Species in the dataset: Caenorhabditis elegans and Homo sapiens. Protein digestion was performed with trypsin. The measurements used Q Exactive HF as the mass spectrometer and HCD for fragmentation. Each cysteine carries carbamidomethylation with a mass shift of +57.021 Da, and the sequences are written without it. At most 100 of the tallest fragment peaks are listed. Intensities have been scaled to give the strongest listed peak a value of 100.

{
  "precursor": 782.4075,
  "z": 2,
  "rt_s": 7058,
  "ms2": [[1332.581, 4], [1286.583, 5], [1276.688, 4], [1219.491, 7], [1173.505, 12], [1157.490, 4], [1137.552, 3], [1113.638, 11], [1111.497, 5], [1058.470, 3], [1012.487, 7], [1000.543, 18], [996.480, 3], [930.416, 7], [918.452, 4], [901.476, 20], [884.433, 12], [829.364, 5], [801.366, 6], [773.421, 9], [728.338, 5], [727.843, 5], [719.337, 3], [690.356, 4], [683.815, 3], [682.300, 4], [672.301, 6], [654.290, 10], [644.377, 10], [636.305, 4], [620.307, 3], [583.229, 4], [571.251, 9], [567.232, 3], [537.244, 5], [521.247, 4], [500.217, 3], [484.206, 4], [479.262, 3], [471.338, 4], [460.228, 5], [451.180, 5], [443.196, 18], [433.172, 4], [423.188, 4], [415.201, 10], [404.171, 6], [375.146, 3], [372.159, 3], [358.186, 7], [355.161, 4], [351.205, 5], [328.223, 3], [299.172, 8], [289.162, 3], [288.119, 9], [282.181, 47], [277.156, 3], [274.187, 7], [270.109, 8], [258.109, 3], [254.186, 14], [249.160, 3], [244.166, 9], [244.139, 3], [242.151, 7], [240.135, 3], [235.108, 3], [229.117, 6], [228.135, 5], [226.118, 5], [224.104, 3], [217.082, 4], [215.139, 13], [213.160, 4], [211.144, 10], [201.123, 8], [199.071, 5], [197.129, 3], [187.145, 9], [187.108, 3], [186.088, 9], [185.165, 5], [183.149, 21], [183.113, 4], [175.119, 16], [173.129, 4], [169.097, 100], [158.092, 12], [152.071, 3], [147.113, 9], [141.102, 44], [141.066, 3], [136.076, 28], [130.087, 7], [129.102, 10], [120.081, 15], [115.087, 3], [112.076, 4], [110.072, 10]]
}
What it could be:
- ESAYLVQEGLAEVR (confidence 0.99)
Chemical formula: C68H110N18O24 | Theoretical neutral mass: 1562.7940 Da | Taxon: Caenorhabditis elegans | Precursor neutral mass: 1562.800 Da | Order not fixed by the main ion series: E1-S2, G9-E12
Annotated peaks:
| m/z | ion |
|---|---|
| 175.119 | y1 +R |
| 274.187 | y2 +V |
| 644.377 | y6 |
| 773.421 | y7 +E |
| 901.476 | y8 +Q |
| 1000.543 | y9 +V |
| 1113.638 | y10 +L |
| 1276.688 | y11 +Y |
| 217.082 | b2 +ES |
| 288.119 | b3 +A |
| 451.180 | b4 +Y |
| 158.092 | y1-NH3 |
| 884.433 | y8-NH3 |
| 199.071 | b2-H2O |
| 270.109 | b3-H2O |
| 433.172 | b4-H2O |
| 423.188 | a4 |
| 242.151 | GLA internal |
| 136.076 | imm Y |